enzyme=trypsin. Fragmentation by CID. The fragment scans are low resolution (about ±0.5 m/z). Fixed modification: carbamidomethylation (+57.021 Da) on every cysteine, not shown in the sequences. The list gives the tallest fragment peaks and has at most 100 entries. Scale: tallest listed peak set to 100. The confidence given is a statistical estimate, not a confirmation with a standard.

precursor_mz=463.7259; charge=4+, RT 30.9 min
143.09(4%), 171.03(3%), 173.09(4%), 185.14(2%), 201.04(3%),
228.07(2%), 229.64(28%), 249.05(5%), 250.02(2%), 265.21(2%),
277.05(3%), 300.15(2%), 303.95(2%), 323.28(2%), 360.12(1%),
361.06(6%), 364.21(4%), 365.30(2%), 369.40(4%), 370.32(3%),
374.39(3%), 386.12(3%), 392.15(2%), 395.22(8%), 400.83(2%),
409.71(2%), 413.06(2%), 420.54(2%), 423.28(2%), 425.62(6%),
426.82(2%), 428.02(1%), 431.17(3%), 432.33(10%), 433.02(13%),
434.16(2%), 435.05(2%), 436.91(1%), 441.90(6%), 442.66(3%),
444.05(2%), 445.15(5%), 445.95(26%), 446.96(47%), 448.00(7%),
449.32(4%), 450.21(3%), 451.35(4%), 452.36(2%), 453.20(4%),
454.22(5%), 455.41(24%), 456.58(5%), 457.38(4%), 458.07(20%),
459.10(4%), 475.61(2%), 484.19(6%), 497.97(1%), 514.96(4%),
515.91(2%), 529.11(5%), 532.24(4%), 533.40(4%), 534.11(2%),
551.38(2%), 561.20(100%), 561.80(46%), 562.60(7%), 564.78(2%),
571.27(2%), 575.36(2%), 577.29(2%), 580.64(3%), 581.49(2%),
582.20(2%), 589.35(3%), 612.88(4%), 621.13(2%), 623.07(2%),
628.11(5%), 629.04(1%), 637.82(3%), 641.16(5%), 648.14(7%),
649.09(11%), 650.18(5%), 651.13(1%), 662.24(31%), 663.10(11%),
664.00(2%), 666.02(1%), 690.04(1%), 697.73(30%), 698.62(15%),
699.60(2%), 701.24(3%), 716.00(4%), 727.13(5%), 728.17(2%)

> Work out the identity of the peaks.
458.07  y4+
229.64  y4++
561.20  y15+++
171.03  b2+ +GL
662.24  b12++
697.73  b13++ +A
459.10  y4+ M+1

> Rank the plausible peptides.
GLGM(+15.99)HVISHDPYAPADR
Certainty: 0.99
Other possibilities: n/a

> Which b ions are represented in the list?
b2, b12 and b13.